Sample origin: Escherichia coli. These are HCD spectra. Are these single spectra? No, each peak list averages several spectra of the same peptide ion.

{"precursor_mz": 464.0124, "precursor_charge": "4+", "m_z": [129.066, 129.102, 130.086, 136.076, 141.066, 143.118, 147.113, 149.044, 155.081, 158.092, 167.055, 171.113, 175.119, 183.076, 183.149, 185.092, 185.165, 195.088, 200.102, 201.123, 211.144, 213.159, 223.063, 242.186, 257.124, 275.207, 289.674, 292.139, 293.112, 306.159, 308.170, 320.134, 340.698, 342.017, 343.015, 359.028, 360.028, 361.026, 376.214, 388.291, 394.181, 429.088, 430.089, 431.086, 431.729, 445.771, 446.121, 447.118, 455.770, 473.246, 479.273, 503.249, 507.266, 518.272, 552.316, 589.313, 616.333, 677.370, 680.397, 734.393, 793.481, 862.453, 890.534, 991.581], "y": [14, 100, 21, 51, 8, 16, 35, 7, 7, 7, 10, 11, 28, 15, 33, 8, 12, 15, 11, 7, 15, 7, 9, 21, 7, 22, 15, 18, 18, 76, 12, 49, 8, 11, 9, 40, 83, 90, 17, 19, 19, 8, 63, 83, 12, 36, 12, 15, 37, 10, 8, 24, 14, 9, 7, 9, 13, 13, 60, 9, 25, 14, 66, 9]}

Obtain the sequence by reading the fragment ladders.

Taking the precursor at m/z 464.0124 with its charge of 4+, we get a neutral mass of 1852.020 Da.

y series, C-terminal end first, starting from the mass of water plus a proton (19.018):
y1 147.113: +128.095 = K
y2 275.207: +128.094 = K
y3 388.291: +113.084 = L/I
y5 680.397: +292.106 = maybe E + Y; order not shown
y6 793.481: +113.084 = L/I
y7 890.534: +97.053 = P
y8 991.581: +101.047 = T
From the last y ion up to MH+: 861.45 = a stretch of undetermined residues

b fragments, read from the N-terminus, starting with one proton (1.007):
b2 200.102: +199.095 = maybe A + Q; order not shown
b3 257.124: +57.022 = G
b4 394.181: +137.057 = H
b5 507.266: +113.085 = L/I
b7 677.370: +170.104 = maybe A + V, or G + L/I; order not shown
b8 734.393: +57.023 = G
b9 862.453: +128.060 = Q

Reading, N- to C-terminus: (199.095 Da)GHL(170.104 Da)GQTPL(292.106 Da)LKK (unresolved stretches are given as masses). Leu and Ile weigh the same, so both are written L.

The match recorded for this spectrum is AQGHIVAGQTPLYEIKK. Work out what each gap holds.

AQ weighs 199.096, for the gap of 199.095.
VA weighs 170.106, for the gap of 170.104.
YE weighs 292.106, for the gap of 292.106.
Total: 1852.021 Da calculated, 1852.020 Da from the precursor.

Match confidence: 99%
Interpreted peaks:
129.102 y1-H2O
130.086 y1-NH3
136.076 Y immonium
147.113 y1
183.076 b2-NH3
200.102 b2
257.124 b3
275.207 y2
308.170 int(GHI)
340.698 y5++
388.291 y3
394.181 b4
431.729 b9++
445.771 y7++
473.246 b10-H2O++
479.273 a5
503.249 int(PLYE)
507.266 b5
589.313 b6-NH3
616.333 int(PLYEI)
677.370 b7
680.397 y5
734.393 b8
793.481 y6
862.453 b9
890.534 y7
991.581 y8